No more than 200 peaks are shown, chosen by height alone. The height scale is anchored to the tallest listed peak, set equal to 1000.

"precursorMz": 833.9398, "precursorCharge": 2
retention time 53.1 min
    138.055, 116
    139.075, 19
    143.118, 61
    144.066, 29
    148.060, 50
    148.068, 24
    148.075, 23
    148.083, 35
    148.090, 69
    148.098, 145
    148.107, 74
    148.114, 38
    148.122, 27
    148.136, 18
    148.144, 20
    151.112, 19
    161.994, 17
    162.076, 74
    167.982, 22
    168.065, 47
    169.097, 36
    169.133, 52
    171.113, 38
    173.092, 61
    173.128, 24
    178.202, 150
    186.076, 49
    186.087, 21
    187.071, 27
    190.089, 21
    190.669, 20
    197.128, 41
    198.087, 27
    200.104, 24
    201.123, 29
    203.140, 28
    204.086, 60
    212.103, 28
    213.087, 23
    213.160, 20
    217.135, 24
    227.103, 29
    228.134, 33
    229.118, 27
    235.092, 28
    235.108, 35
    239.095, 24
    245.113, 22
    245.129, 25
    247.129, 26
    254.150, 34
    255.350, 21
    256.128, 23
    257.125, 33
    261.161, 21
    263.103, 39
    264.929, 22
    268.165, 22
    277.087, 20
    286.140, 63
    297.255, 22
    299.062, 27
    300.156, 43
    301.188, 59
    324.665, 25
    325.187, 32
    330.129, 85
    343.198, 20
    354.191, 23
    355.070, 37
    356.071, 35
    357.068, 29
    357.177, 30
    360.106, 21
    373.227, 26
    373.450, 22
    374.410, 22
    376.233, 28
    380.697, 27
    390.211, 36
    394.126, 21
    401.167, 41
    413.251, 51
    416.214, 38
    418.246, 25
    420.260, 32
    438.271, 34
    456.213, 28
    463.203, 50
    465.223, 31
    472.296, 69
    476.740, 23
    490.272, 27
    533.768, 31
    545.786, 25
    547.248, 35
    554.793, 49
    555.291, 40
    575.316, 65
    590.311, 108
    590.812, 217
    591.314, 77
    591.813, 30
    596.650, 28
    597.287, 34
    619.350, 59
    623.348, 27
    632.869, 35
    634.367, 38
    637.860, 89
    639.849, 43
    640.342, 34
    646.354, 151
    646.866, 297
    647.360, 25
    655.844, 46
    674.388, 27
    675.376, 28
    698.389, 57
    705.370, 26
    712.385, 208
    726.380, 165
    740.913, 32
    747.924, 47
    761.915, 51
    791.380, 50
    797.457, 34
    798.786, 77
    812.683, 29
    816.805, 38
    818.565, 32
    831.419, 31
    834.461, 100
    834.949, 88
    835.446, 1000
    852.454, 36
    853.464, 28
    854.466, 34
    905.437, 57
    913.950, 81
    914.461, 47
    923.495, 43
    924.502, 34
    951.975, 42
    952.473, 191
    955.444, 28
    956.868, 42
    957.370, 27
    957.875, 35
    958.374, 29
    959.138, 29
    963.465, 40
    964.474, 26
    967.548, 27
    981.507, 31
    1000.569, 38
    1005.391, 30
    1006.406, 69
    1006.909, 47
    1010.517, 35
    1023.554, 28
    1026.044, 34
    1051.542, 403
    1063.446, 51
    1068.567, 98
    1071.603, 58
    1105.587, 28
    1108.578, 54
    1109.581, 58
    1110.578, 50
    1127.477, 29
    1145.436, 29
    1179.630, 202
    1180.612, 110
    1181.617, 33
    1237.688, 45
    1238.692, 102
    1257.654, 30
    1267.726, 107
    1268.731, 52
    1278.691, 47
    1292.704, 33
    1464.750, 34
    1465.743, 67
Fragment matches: 143.118 a2 | 171.113 b2 | 203.140 y2 | 268.165 b3 | 325.187 b4 | 420.260 b5-H2O | 438.271 b5 | 623.348 b7 | 726.380 y8-H2O | 852.454 b10 | 853.464 b10 isotope | 923.495 b11 | 924.502 b11 isotope | 1108.578 b13 | 1109.581 b13 isotope | 1110.578 b13 2nd isotope | 1179.630 b14 | 1278.691 b15 | 1464.750 b17
Possible identities:
1) IGPGIGQGTAAGQAVEGIA | highly likely
Chemical formula: C71H119N21O25
Calculated mass: 1665.8686 Da
Error: -2.1 ppm
Cleavages seen: 11 of 18
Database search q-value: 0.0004

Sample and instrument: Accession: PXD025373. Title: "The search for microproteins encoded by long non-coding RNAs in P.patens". Biological source: Physcomitrium patens. Peptidomic mass spectrometry of the moss Physcomitrella patens was used to validate translation of small open reading frames predicted in long non-coding RNAs. Conditions of this sample: material: gametophore; extract: endogenous peptides. Sample preparation did not include digestion with a protease. Instrument: Q Exactive HF; fragmentation: HCD.